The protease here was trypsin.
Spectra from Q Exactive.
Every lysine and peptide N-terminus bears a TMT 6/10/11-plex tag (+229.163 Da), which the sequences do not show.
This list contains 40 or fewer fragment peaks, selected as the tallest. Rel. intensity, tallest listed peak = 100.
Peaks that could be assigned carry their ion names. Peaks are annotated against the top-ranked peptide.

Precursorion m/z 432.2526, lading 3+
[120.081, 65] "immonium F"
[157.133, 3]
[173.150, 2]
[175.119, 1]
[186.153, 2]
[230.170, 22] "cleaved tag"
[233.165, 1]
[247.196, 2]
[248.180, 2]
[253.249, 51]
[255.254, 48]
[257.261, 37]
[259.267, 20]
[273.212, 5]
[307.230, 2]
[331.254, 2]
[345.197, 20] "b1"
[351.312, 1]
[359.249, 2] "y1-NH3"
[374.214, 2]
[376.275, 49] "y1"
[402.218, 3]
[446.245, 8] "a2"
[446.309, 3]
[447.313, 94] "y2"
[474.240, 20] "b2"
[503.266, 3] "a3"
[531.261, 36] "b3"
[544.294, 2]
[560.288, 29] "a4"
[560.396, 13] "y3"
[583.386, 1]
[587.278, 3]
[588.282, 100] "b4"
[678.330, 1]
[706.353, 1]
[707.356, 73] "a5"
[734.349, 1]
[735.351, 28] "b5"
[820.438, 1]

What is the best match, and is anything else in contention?
#1 DEGGFLAK	confident

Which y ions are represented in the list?
y1, y2 and y3.

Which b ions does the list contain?
b1, b2, b3, b4 and b5.

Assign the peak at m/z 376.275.
At m/z 376.275 the ion is y1, which denotes the last residue (K), charge 1+.

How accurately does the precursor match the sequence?
Referenced to the computed m/z of 432.2518, the error is +1.9 ppm.